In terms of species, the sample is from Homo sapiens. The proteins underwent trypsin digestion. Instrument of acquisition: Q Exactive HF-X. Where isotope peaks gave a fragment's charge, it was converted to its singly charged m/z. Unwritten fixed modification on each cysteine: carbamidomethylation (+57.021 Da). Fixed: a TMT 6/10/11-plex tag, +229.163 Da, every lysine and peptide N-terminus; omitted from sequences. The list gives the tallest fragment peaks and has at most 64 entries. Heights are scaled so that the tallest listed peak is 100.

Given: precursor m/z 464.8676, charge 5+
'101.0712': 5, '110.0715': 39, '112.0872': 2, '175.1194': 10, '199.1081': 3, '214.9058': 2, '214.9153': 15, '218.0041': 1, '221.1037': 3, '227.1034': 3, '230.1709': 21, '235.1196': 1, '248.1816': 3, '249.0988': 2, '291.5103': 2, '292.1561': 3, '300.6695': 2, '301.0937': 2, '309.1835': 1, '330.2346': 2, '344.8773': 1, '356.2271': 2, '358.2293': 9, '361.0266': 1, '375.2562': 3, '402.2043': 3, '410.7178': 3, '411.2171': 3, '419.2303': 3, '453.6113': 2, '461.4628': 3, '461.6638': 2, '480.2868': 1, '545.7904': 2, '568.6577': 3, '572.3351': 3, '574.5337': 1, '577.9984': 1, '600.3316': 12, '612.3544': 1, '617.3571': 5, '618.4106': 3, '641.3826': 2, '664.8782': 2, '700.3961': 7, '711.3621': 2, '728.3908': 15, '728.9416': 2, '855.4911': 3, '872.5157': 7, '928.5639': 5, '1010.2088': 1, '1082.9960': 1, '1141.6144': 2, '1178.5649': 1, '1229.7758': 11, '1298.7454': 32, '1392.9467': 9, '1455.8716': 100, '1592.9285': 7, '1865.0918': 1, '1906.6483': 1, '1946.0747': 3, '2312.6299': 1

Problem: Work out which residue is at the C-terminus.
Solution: It is arginine (R).

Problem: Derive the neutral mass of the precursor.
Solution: M = (m/z − 1.00728) × 5 = 2319.302 Da.

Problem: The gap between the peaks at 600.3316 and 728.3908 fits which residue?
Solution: The observed gap, 128.0592, agrees with the residue mass of glutamine (Q), 128.0586.

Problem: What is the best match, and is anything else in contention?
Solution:
  QQNQHPEKPGGKER (prob. 99%)

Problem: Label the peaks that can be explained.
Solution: imm. Q at 101.0712, imm. H at 110.0715, imm. R-17 at 112.0872, y1 at 175.1194, int. PE-28 at 199.1081, int. PE at 227.1034, tag ion at 230.1709, int. HP at 235.1196, y6^3 at 291.5103, a1 at 330.2346, b1 at 358.2293, y8^3 at 453.6113, p-17^5 at 461.4628, p-17^5 iso1 at 461.6638, a3 at 572.3351, b3 at 600.3316, y12^3 at 612.3544, int. EKPG at 641.3826, a4 at 700.3961, b4-17 at 711.3621, b4 at 728.3908, y6-17 at 855.4911, y6 at 872.5157, y7 at 1229.7758, y9 at 1455.8716, y10 at 1592.9285, y13-17 at 1946.0747

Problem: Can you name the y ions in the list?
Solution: y1, y6, y7, y8, y9, y10 and y12.

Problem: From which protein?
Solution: Pericentriolar material 1 protein (PCM1, Q15154), residues 1085 to 1098.

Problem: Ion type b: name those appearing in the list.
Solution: b1, b3 and b4.